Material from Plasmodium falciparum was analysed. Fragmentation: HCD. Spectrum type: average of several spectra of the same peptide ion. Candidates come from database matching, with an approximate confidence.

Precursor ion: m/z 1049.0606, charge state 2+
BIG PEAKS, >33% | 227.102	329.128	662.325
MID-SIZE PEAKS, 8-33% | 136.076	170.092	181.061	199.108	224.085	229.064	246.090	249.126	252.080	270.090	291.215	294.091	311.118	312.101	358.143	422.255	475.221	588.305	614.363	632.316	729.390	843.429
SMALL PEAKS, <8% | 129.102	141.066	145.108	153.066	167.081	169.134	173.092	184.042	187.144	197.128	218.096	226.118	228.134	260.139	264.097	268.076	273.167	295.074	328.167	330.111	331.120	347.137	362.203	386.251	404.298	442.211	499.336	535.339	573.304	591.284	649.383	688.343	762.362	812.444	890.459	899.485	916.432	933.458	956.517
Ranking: {"(+144.10)-QLLDDNLIESYNIMK(+144.10)": "secure, 99%"}
Calculated monoisotopic mass: 2096.1067 Da | Explained intensity: 18% | Bond coverage: 13 of 14 | Order not fixed by the main ion series: I8-E9
Assignments:
* 136.076 = imm(Y)
* 145.108 = tag ion
* 273.167 = b1
* 291.215 = y1
* 386.251 = b2
* 422.255 = y2
* 499.336 = b3
* 535.339 = y3
* 614.363 = b4
* 649.383 = y4
* 729.390 = b5
* 812.444 = y5
* 843.429 = b6
* 899.485 = y6
* 956.517 = b7